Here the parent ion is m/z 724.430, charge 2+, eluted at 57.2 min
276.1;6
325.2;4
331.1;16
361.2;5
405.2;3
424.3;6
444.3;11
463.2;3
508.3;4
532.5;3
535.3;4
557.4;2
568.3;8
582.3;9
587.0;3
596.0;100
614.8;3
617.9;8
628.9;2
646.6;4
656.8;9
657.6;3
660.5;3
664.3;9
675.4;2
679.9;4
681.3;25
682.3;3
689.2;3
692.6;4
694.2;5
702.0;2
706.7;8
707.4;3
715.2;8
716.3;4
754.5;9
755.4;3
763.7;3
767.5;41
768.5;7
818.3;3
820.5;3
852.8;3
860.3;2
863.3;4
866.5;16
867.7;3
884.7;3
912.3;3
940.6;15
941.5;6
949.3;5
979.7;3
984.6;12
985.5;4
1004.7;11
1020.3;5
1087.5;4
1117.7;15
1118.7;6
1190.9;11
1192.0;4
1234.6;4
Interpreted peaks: 331.1 is y3, 444.3 is y4, 557.4 is y5, 767.5 is y7, 866.5 is y8, 979.7 is y9, 1190.9 is y11, 596.0 is y11^2, 660.5 is y12^2, 582.3 is b6, 681.3 is b7, 1004.7 is b10, 1117.7 is b11, 664.3 is b7-NH3, 682.3 is b7 isotope, 768.5 is y7 isotope, 867.7 is y8 isotope, 1118.7 is b11 isotope, 1192.0 is y11 isotope
Proposed peptides: {"GAEPNLVPLLLPSK": "very high, 99%"}
Modifications: none
Monoisotopic mass: 1446.8446 Da
Protein's organism: Trypanosoma brucei
Measured neutral mass: 1446.845 Da
Order taken from the database: G1-A2, P4-N5, P8-L9, P12-K14

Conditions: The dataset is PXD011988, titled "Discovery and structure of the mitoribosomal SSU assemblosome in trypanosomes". The sample originates from Trypanosoma brucei brucei TREU927. Recorded for this sample: strain: TREU927; material: affinity-purified mitoribosomal small subunit assembly intermediate. The enzyme used for digestion was trypsin. Spectrometer: LTQ Orbitrap Elite. The fragment scans are low resolution (about ±0.5 m/z).